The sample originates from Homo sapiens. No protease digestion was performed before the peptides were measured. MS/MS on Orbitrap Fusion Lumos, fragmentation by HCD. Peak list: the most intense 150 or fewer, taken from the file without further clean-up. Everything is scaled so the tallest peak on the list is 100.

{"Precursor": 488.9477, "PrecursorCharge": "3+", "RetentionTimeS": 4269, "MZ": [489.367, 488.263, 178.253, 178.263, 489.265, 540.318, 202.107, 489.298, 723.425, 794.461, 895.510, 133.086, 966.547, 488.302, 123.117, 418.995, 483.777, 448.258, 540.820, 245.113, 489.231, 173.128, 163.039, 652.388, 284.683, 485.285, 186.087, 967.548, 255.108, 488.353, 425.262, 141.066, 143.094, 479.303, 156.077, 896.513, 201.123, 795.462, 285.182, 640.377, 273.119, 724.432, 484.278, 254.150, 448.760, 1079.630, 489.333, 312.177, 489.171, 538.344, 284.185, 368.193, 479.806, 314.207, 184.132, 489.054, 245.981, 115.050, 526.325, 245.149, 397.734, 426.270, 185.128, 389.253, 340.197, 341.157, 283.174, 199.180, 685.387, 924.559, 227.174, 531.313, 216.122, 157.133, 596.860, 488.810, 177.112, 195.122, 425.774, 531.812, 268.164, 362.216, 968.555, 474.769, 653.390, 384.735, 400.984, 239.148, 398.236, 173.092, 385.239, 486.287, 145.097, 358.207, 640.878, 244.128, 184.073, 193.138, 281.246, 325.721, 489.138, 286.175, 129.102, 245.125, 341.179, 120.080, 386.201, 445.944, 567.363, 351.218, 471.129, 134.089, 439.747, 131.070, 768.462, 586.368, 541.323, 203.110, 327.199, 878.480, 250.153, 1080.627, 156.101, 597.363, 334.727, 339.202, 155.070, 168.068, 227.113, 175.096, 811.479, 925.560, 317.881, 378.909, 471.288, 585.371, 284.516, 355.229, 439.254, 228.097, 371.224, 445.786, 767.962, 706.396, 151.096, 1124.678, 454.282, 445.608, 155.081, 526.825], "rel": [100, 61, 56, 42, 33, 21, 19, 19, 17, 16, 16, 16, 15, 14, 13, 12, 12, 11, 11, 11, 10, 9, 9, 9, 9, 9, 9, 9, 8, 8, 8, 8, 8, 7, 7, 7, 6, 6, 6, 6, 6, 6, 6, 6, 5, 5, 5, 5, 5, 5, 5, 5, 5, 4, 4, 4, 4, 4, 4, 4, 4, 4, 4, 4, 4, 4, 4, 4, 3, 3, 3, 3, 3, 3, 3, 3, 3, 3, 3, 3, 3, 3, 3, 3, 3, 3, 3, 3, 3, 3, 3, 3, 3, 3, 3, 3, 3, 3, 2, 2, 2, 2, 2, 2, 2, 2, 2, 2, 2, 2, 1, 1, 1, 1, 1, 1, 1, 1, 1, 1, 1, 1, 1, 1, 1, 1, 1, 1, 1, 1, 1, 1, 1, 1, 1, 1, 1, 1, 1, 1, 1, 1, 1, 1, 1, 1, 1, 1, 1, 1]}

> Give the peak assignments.
115.050: b2
156.077: y1
186.087: b3
244.128: int ATA
245.125: a4
255.108: b4-H2O
268.164: int LAT-H2O
273.119: b4
286.175: int LAT
312.177: y2
314.207: int SIL
358.207: a5
362.216: y6 2+
368.193: b5-H2O
386.201: b5
397.734: y7 2+
398.236: y7 2+ iso1
425.262: y3
439.254: y8-H2O 2+
439.747: y8-NH3 2+
448.258: y8 2+
448.760: y8 2+ iso1
474.769: y9-H2O 2+
483.777: y9 2+
484.278: y9 2+ iso1
531.313: y10-H2O 2+
531.812: y10-H2O 2+ iso1
538.344: y4
540.318: y10 2+
540.820: y10 2+ iso1
541.323: y10 2+ iso2
596.860: y11 2+
597.363: y11 2+ iso1
640.377: y12 2+
640.878: y12 2+ iso1
652.388: y5
653.390: y5 iso1
706.396: y6-NH3
723.425: y6
724.432: y6 iso1
794.461: y7
795.462: y7 iso1
878.480: y8-NH3
895.510: y8
896.513: y8 iso1
966.547: y9
967.548: y9 iso1
968.555: y9 iso2
1079.630: y10
1080.627: y10 iso1

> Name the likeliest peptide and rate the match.
#1 GGASILATAANLLRH, 0.99

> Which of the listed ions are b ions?
b2, b3, b4 and b5.

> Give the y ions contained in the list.
y1, y2, y3, y4, y5, y6, y7, y8, y9, y10, y11 and y12.

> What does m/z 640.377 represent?
The ion y12 2+ accounts for m/z 640.377: the last 12 residues (SILATAANLLRH), charge 2+.